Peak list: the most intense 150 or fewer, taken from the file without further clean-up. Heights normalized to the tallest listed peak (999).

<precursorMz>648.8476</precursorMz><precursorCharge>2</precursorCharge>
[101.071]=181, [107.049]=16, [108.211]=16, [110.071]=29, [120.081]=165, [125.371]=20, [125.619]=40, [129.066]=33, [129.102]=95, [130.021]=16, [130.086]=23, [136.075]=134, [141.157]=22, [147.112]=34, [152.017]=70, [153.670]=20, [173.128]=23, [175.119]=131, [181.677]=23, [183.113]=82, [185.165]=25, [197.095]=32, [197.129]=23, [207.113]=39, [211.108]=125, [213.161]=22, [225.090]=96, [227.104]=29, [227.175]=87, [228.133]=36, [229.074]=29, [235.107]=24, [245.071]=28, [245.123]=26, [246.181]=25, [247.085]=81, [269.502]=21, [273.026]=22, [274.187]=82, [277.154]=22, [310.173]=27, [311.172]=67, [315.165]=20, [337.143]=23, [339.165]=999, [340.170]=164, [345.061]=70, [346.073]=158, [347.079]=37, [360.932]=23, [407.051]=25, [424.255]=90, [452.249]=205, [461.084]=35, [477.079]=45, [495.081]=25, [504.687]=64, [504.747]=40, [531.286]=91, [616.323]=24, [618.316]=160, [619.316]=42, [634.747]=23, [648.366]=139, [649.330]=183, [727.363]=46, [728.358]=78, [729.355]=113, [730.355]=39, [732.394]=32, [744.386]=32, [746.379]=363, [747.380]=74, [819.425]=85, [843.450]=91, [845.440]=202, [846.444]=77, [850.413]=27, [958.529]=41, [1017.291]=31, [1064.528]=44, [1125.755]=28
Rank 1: (pyro)-QVQLVQSGAEVR (99%)
Mods: cyclisation to pyroglutamate on the N-terminus
Calculated mass: 1295.6834 Da
Mass error: -2.1 ppm
Matched intensity: 56%
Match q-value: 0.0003
Observed mass: 1295.681 Da
Ions assigned: immonium Q 101.071, internal-GA 129.066, y1 175.119, a2 183.113, internal-LV-CO 185.165, b2 211.108, internal-LV 213.161, internal-VQ 228.133, y2 274.187, a3 311.172, internal-VQS 315.165, b3 339.165, b3 M+1 340.170, a4 424.255, b4 452.249, y5 531.286, y6 618.316, y6 M+1 619.316, y7-NH3 729.355, y7-NH3 M+1 730.355, y7 746.379, y7 M+1 747.380, y8 845.440, y8 M+1 846.444, y9 958.529

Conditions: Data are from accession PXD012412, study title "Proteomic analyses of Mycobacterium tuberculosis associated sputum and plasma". The study covers Mycobacterium tuberculosis and Homo sapiens. The sample: extract: FASP tryptic digest. Cleaved with trypsin. MS/MS on Q Exactive, fragmentation by HCD.